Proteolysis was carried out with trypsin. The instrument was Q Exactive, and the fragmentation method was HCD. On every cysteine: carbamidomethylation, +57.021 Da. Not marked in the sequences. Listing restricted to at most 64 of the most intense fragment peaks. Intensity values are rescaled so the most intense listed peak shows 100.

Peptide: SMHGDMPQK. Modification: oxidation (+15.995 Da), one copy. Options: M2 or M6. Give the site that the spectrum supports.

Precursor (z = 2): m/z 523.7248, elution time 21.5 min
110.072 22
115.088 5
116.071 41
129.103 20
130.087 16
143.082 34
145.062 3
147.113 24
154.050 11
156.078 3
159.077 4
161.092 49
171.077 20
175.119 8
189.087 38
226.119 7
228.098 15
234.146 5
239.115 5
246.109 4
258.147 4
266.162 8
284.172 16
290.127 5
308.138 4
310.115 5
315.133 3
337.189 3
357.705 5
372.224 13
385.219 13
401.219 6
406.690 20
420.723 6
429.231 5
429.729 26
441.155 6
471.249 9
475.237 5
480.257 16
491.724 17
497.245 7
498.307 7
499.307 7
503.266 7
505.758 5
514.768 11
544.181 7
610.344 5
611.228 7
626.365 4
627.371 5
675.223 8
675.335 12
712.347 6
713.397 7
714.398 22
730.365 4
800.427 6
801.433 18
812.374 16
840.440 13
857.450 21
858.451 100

It is M2, and not M6, that fits y7(2+) at 406.690, y4 at 503.266 and y7 at 812.374. Site: M2. Peptide: SM[Oxidation]HGDMPQK.

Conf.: 0.98
Peaks accounted for: [(147.113, "y1 +K"), (372.224, "y3 +PQ"), (503.266, "y4 +M"), (812.374, "y7 +HGD"), (406.690, "y7(2+)"), (544.181, "b5"), (675.223, "b6 +M"), (129.103, "y1-18"), (130.087, "y1-17"), (258.147, "y2-17"), (171.077, "b2-64"), (308.138, "b3-64"), (611.228, "b6-64"), (491.724, "parent-64(2+)"), (110.072, "imm. H")]